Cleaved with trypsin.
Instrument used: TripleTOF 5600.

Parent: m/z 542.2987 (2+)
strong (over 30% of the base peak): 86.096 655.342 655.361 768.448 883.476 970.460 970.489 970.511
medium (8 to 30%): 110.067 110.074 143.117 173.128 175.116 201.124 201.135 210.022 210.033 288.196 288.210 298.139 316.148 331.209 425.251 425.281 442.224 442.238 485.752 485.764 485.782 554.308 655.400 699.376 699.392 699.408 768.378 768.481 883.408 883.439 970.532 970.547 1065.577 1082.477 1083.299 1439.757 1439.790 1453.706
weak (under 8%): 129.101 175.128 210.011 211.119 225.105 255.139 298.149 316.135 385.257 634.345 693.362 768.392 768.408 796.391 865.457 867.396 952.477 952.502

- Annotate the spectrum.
  86.096 imm L/I, 110.074 imm H, 173.128 a2, 175.116 y1, 201.124 b2, 288.210 y2, 298.139 b3-H2O, 316.148 b3, 442.238 y7++, 485.752 y8++, 554.308 y4, 655.361 y5, 768.392 a7, 768.448 y6, 796.391 b7, 865.457 y7-H2O, 883.476 y7, 952.477 y8-H2O, 970.489 y8

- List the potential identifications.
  {"ISDLTEHLR": 0.90}

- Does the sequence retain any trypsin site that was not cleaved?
  Zero.

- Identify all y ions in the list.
  y1, y2, y4, y5, y6, y7 and y8.

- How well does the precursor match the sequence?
  Computed m/z 542.2933, giving +10.0 ppm error.

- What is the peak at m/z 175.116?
  m/z 175.116: y1, the last residue (R), charge 1+.